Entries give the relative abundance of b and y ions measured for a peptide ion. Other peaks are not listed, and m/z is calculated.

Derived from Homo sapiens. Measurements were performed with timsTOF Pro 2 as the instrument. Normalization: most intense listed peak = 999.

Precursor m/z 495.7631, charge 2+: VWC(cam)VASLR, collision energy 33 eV
[446.186 329] <b3>
[446.272 277] <y4>
[545.341 999] <y5>
[705.371 635] <y6>
[891.451 156] <y7>

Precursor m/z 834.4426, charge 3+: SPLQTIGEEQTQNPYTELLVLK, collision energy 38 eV
[260.197 375] <y2>
[298.176 598] <b3>
[359.265 999] <y3>
[426.235 98] <b4>
[527.282 500] <b5>
[538.324 526] <y9++>
[640.366 616] <b6>
[697.388 446] <b7>
[714.476 339] <y6>
[815.524 562] <y7>
[826.430 518] <b8>
[955.473 455] <b9>
[978.587 348] <y8>
[1075.640 678] <y9>
[1083.532 259] <b10>
[1184.579 321] <b11>
[1189.683 428] <y10>

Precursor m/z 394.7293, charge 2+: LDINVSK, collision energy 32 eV
[229.118 867] <b2>
[333.213 779] <y3>
[447.256 856] <y4>
[456.245 999] <b4>
[560.340 450] <y5>
[675.367 373] <y6>

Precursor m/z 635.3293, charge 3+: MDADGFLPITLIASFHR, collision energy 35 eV
[247.075 227] <b2>
[312.178 94] <y2>
[318.112 157] <b3>
[459.246 282] <y3>
[490.160 396] <b5>
[529.311 380] <y9++>
[546.278 270] <y4>
[577.838 227] <y10++>
[617.315 999] <y5>
[637.229 161] <b6>
[730.399 364] <y6>
[736.425 215] <y13++>
[750.313 270] <b7>
[829.457 184] <y15++>
[843.484 513] <y7>
[944.531 259] <y8>
[1057.615 196] <y9>
[1154.668 450] <y10>
[1267.752 153] <y11>
[1414.821 133] <y12>

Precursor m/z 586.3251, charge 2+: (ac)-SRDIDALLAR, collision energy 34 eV
[246.156 571] <y2>
[286.151 571] <b2>
[359.240 354] <y3>
[472.324 394] <y4>
[543.361 417] <y5>
[658.388 999] <y6>
[700.326 617] <b6>

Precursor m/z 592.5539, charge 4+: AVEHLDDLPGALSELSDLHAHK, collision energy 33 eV
[284.172 422] <y2>
[303.180 279] <y5++>
[355.209 430] <y3>
[404.209 387] <y7++>
[437.214 236] <b4>
[492.268 290] <y4>
[524.259 221] <b10++>
[525.272 294] <y9++>
[550.298 302] <b5>
[568.788 256] <y10++>
[605.352 422] <y5>
[616.320 244] <b12++>
[625.330 333] <y11++>
[660.849 310] <y12++>
[665.325 267] <b6>
[689.360 267] <y13++>
[720.379 364] <y6>
[724.357 43] <b14++>
[737.886 197] <y14++>
[780.352 999] <b7>
[807.411 600] <y7>
[893.436 623] <b8>
[920.495 236] <y8>
[990.489 271] <b9>
[1047.510 236] <b10>
[1049.537 205] <y9>
[1118.548 271] <b11>
[1136.569 190] <y10>
[1249.654 267] <y11>

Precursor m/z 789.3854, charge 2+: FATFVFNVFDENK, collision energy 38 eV
[219.113 212] <b2>
[261.156 362] <y2>
[320.160 281] <b3>
[390.198 537] <y3>
[467.229 531] <b4>
[505.225 462] <y4>
[566.297 587] <b5>
[652.294 943] <y5>
[751.362 331] <y6>
[827.409 206] <b7>
[865.405 468] <y7>
[1012.473 999] <y8>
[1111.542 475] <y9>
[1258.610 262] <y10>
[1359.658 250] <y11>